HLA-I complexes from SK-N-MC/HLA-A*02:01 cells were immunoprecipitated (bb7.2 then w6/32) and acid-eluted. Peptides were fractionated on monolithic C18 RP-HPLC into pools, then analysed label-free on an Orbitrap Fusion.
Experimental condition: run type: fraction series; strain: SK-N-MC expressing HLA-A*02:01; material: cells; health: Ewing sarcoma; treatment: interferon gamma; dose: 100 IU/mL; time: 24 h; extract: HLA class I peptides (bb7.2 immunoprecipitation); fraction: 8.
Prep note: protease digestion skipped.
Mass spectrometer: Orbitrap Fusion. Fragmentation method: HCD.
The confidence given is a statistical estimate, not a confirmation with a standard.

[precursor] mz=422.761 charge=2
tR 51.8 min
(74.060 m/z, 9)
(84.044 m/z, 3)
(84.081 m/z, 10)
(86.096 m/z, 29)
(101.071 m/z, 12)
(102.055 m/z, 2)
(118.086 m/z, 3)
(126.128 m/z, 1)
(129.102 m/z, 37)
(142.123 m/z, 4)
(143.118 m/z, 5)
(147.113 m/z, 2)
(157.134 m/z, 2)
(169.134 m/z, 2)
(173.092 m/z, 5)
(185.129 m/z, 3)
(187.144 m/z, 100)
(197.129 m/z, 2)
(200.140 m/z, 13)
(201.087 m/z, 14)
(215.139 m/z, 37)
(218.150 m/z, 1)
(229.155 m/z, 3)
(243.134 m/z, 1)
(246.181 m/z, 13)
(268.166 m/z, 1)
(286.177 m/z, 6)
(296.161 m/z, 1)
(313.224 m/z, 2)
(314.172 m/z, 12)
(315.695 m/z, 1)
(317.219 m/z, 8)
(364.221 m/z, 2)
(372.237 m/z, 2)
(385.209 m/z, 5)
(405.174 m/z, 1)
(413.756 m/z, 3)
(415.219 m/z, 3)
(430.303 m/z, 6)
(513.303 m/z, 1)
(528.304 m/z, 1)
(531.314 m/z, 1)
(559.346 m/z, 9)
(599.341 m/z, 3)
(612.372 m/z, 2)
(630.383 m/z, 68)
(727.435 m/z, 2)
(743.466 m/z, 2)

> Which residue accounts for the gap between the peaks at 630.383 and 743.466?
Here the gap is 113.083, a match for leucine or isoleucine (L/I) with its residue mass of 113.084.

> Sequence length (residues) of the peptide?
The peptide has 8 residues.

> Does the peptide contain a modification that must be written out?
No.

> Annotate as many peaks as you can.
118.09,y1
246.18,y2
317.22,y3
430.30,y4
559.35,y5
630.38,y6
315.70,y6^2
743.47,y7
372.24,y7^2
215.14,b2
286.18,b3
415.22,b4
528.30,b5
599.34,b6
727.44,b7
364.22,b7^2
229.16,y2-NH3
612.37,y6-H2O
197.13,b2-H2O
268.17,b3-H2O
74.06,a1
187.14,a2
413.76,precursor-H2O^2
157.13,internal LA-CO
173.09,internal AE-CO
185.13,internal LA
200.14,internal AK
201.09,internal AE
243.13,internal EI
296.16,internal LAE-H2O
313.22,internal IAK
314.17,internal LAE
385.21,internal AEIA
84.04,E-H2O immonium
84.08,K-NH3 immonium
86.10,L/I immonium
102.06,E immonium

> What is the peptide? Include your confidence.
1) TLAEIAKV, 0.99